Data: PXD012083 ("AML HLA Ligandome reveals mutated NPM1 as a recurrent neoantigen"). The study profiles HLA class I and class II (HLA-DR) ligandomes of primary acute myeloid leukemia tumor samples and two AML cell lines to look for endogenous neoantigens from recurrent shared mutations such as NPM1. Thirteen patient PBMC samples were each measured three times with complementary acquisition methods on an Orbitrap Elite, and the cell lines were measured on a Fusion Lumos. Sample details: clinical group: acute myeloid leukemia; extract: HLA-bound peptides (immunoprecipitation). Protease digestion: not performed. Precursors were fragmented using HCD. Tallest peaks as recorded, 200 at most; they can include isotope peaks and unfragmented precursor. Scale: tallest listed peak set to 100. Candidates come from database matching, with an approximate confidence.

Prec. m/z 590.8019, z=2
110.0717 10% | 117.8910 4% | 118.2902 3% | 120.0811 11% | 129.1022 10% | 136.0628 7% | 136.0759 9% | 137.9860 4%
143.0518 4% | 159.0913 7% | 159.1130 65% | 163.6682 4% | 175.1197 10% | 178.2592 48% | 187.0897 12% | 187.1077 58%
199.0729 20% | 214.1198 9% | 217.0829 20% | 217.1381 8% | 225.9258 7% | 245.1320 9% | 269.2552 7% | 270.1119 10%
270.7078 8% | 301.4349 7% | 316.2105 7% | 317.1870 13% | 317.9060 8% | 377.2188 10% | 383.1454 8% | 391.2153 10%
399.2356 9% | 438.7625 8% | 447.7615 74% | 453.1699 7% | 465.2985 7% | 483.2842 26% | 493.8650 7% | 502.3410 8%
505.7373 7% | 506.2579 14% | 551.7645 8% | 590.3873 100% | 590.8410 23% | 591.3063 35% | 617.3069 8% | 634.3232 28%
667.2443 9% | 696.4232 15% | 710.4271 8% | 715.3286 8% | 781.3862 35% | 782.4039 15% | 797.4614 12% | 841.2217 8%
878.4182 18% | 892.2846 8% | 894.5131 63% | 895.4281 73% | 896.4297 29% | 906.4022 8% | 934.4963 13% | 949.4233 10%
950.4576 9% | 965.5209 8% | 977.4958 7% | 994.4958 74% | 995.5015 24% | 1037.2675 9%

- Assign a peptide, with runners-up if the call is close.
  SVVNFQETTR
How sure: 99%

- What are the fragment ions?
  y1 = 175.1197; y3 = 377.2188; y4 = 506.2579; y5 = 634.3232; y6 = 781.3862; y7 = 895.4281; y8 = 994.4958; b2 = 187.1077; a2 = 159.1130; immonium F = 120.0811; y7 iso1 = 896.4297; y8 iso1 = 995.5015

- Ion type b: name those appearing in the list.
  b2.